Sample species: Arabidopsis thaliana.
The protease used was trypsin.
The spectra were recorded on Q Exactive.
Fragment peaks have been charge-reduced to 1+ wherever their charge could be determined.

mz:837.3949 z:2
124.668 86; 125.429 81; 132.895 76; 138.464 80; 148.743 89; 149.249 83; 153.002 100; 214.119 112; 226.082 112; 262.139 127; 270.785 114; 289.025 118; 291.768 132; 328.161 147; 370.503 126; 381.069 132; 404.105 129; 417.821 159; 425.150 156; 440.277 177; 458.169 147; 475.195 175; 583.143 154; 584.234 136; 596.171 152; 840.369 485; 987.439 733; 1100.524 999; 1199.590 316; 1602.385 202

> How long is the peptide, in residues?
It has 14 residues.

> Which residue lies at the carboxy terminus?
Lysine, symbol K.

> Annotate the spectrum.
[(262.14, "y2"), (840.37, "y7"), (987.44, "y8"), (1100.52, "y9"), (1199.59, "y10"), (214.12, "b2"), (328.16, "b3"), (475.20, "b4"), (458.17, "b4-NH3")]

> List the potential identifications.
VNNM(+15.99)VLFDQATYDK - 0.99

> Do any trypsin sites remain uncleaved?
Zero missed sites.

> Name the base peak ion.
The signal at m/z 1100.524 is annotated y9: the last 9 residues (LFDQATYDK), charge 1+.